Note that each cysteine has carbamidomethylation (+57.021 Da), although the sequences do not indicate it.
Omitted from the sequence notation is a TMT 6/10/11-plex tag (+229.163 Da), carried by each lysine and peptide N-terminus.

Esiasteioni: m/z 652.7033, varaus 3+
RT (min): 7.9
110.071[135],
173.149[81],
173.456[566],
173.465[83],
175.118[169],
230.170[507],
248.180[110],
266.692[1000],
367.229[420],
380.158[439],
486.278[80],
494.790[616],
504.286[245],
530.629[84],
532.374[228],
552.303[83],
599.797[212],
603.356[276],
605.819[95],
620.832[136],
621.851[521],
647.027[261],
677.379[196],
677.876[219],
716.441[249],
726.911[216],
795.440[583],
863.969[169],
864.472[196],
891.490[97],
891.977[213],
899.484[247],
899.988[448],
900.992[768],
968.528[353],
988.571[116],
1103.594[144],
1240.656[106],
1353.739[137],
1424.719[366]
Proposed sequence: HHVLHDQNVDKR 99%
Modified residues: only the fixed ones
Chemical formula: C79[13C]8H140N26[15N]2O23
Theoretical neutral mass: 1955.0855 Da
Bonds covered: 9 of 11
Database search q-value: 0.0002
Residues whose order the peaks leave open: Q7-N8, V9-D10
Peak identities:
110.071[135] = immonium H,
173.149[81] = unknown,
173.456[566] = unknown,
173.465[83] = unknown,
175.118[169] = y1,
230.170[507] = intact tag,
248.180[110] = unknown,
266.692[1000] = y2²⁺,
367.229[420] = b1,
380.158[439] = unknown,
486.278[80] = b2-H2O,
494.790[616] = y6²⁺,
504.286[245] = b2,
530.629[84] = y11³⁺,
532.374[228] = y2,
552.303[83] = y7²⁺,
599.797[212] = unknown,
603.356[276] = b3,
605.819[95] = b8²⁺,
620.832[136] = y8²⁺,
621.851[521] = unknown,
647.027[261] = p-NH3³⁺,
677.379[196] = y9²⁺,
677.876[219] = y9²⁺+i,
716.441[249] = b4,
726.911[216] = y10²⁺,
795.440[583] = y11²⁺,
863.969[169] = unknown,
864.472[196] = unknown,
891.490[97] = b11²⁺,
891.977[213] = unknown,
899.484[247] = unknown,
899.988[448] = unknown,
900.992[768] = unknown,
968.528[353] = b6,
988.571[116] = y6,
1103.594[144] = y7,
1240.656[106] = y8,
1353.739[137] = y9,
1424.719[366] = b10

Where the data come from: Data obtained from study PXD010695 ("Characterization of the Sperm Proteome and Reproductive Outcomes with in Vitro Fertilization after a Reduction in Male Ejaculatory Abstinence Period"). The specimen is from Homo sapiens. Recorded for this sample: material: sperm from semen; clinical group: normal. Proteins were cut into peptides with trypsin. For these measurements the instrument was Orbitrap Fusion and fragmentation was done by HCD.